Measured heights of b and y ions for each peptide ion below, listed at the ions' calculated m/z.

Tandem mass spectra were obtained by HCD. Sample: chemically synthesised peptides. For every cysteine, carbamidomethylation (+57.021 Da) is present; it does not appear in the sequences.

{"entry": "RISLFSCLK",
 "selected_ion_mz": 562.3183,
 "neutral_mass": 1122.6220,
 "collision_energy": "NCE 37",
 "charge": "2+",
 "mz_array": [147.113, 260.197, 270.192, 309.192, 352.708, 357.224, 420.228, 432.723, 470.309, 507.260, 617.377, 654.328, 704.409, 767.412, 854.444, 864.440, 967.528, 977.524],
 "intensity_array": [870, 430, 40, 110, 120, 80, 180, 20, 810, 170, 700, 80, 800, 20, 90, 1000, 40, 210],
 "label": ["y1", "y2", "b2", "b5++", "b6++", "b3", "y3", "b7++", "b4", "y4", "b5", "y5", "b6", "y6", "y7", "b7", "y8", "b8"]}

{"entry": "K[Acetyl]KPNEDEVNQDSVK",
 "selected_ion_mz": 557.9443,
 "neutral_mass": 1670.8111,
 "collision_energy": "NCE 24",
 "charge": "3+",
 "mz_array": [147.113, 246.181, 288.653, 299.208, 320.177, 333.213, 345.674, 377.690, 395.209, 442.211, 448.240, 459.730, 491.746, 510.303, 517.243, 548.767, 576.299, 612.796, 639.346, 670.310, 687.313, 690.342, 713.826, 751.360, 754.373, 763.360, 789.410, 883.416, 918.453, 982.484, 1033.480, 1096.527],
 "intensity_array": [50, 20, 20, 100, 60, 40, 100, 350, 150, 510, 90, 40, 180, 30, 20, 50, 160, 20, 60, 10, 50, 1000, 10, 10, 130, 10, 340, 470, 130, 90, 50, 10],
 "label": ["y1", "y2", "y5++", "b2", "b5++", "y3", "y6++", "b6++", "y7++", "b7++", "y4", "y8++", "b8++", "b4", "y9++", "b9++", "y5", "b10++", "b5", "b11++", "y12++", "y6", "b12++", "y13++", "b6", "b13++", "y7", "b7", "y8", "b8", "y9", "b9"]}

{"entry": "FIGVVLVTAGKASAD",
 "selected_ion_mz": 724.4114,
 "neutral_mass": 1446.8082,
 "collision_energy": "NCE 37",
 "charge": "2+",
 "mz_array": [134.045, 205.082, 261.160, 292.114, 318.181, 363.151, 417.250, 491.246, 516.318, 548.267, 619.305, 629.402, 720.352, 819.421, 932.505, 1031.573, 1187.663],
 "intensity_array": [50, 80, 720, 10, 1000, 40, 320, 170, 100, 330, 190, 40, 270, 160, 110, 80, 50],
 "label": ["y1", "y2", "b2", "y3", "b3", "y4", "b4", "y5", "b5", "y6", "y7", "b6", "y8", "y9", "y10", "y11", "y13"]}